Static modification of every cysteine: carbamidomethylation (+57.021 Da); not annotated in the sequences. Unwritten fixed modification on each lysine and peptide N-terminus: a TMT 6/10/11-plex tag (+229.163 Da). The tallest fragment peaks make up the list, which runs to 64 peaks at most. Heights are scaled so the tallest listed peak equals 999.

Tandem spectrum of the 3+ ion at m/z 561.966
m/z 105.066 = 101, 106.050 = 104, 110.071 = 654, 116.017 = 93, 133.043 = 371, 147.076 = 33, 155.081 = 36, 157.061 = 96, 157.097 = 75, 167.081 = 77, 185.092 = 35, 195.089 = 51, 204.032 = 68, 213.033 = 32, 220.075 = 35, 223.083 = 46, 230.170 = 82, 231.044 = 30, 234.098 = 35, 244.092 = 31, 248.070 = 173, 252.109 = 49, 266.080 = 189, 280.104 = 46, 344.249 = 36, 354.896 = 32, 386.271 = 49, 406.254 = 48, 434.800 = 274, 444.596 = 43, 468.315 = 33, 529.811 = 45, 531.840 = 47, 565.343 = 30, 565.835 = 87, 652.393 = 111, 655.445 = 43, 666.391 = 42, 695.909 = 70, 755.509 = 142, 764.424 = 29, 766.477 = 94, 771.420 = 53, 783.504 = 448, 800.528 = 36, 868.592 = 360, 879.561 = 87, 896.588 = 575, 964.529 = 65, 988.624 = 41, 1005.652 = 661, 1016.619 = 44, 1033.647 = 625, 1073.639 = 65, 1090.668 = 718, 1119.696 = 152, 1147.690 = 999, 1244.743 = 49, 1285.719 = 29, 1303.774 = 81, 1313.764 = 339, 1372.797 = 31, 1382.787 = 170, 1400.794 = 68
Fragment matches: 106.050 = y(1) +S, 266.080 = y(2) +C, 386.271 = b(1) +R, 655.445 = b(4) +VLG, 783.504 = b(5) +Q, 896.588 = b(6) +L, 1033.647 = b(7) +H, 1090.668 = b(8) +G, 1147.690 = b(9) +G, 1244.743 = b(10) +P, 666.391 = b(11)++ +S, 248.070 = y(2)-H2O, 468.315 = b(2)-NH3, 766.477 = b(5)-NH3, 879.561 = b(6)-NH3, 1016.619 = b(7)-NH3, 1073.639 = b(8)-NH3, 565.343 = b(9)-H2O++, 565.835 = b(9)-NH3++, 1313.764 = b(11)-H2O, 1400.794 = b(12)-H2O, 755.509 = a(5), 868.592 = a(6), 1005.652 = a(7), 1119.696 = a(9), 155.081 = internal GP, 157.097 = internal PS-CO, 167.081 = internal PS-H2O, 185.092 = internal PS, 195.089 = internal HG, 252.109 = internal HGG, 110.071 = H immonium, 133.043 = C(cam) immonium, 230.170 = whole tag
First choice: RVLGQLHGGPSSCS
Probability: 0.99
Lower-ranked matches: none
Modifications: only the fixed ones; Elemental formula: C67[13C]4H119N22[15N]O22S; Matched intensity: 80%; Neutral mass: 1682.876 Da

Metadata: Sample organism: Homo sapiens. Conditions of this sample: material: lysate mix of HEK293, K-562, HepG2 cells and placenta; method: kinobeads pull-down, TMT labelled. Digest: trypsin.